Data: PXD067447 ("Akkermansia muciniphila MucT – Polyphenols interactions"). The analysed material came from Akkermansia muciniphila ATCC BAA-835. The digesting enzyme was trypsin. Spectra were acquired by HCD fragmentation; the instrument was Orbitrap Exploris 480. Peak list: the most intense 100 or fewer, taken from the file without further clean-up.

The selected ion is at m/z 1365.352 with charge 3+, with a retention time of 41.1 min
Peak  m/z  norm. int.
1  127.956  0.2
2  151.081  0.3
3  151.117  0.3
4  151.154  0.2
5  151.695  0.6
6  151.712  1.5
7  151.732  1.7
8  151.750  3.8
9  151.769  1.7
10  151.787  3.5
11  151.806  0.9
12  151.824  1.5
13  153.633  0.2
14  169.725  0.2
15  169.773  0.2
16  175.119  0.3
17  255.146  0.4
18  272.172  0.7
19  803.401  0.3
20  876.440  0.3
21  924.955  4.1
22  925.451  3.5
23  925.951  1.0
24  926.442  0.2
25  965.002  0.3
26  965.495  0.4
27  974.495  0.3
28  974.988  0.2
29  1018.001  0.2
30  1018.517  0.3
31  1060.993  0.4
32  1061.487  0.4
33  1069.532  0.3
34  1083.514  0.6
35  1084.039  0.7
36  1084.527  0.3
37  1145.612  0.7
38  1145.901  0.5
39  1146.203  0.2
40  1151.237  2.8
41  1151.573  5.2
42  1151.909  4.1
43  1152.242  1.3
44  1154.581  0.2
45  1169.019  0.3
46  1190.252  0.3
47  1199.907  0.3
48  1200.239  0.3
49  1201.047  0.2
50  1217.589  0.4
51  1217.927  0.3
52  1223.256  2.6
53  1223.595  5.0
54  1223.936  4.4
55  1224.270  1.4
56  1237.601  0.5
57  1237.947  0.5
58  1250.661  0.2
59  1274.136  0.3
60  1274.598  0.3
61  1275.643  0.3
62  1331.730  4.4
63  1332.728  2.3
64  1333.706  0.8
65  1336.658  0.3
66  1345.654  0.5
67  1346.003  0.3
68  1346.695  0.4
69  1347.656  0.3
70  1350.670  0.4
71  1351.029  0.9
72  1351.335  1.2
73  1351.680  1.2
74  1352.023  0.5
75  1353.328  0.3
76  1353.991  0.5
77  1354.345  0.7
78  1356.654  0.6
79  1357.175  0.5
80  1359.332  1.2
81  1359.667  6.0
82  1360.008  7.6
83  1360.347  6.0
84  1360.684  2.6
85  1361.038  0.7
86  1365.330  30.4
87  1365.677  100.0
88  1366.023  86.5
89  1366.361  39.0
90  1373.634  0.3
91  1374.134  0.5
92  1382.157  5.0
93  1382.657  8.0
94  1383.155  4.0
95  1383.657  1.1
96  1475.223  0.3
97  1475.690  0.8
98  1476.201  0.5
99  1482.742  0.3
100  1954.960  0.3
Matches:
* VVLDTDNARFGGFGRQDVSMPHFTDGEGNLSLYLLPR [high]
PTMs: none
Molecular formula: C181H277N51O56S
Theoretical neutral mass: 4093.0116 Da
Bond coverage: 9 of 36
Species: Akkermansia muciniphila
Neutral mass: 4093.034 Da
Residues whose order the peaks leave open: V1-R15, Q16-D17, P21-F23, T24-D25, G26-L35
Interpreted peaks: 175.119 y1, 255.146 y2-NH3, 272.172 y2, 803.401 b15²⁺, 924.955 b17²⁺, 925.451 b17²⁺ M+1, 925.951 b17²⁺ M+2, 965.002 y17²⁺, 965.495 y17²⁺ M+1, 974.495 b18²⁺, 1018.001 b19²⁺, 1083.514 b20²⁺, 1274.136 b23²⁺, 1331.730 y12, 1332.728 y12 M+1, 1359.332 p-H2O³⁺, 1359.667 p-NH3³⁺, 1360.008 p-NH3³⁺ M+1, 1360.347 p-NH3³⁺ M+2, 1360.684 p-NH3³⁺ M+3, 1373.634 b25-NH3²⁺, 1374.134 b25-NH3²⁺ M+1, 1382.157 b25²⁺, 1382.657 b25²⁺ M+1, 1383.155 b25²⁺ M+2, 1383.657 b25²⁺ M+3